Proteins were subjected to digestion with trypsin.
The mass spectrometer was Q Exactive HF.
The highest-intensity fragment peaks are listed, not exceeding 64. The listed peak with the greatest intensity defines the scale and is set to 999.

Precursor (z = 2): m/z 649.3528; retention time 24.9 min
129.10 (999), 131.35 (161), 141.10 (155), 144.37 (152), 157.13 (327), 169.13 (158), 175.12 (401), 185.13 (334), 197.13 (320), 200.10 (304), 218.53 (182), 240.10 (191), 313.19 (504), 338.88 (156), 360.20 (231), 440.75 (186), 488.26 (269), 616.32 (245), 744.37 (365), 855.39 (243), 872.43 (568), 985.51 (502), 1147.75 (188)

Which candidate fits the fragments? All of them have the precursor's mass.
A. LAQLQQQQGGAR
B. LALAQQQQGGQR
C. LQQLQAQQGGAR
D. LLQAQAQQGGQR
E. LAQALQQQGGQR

A

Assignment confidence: 99%
Labelled peaks: 872.43 y8 | 313.19 b3 | 985.51 y9 | 175.12 y1 | 744.37 y7 | 185.13 b2 | 157.13 a2 | 200.10 int AQ | 488.26 y5 | 616.32 y6 | 360.20 y4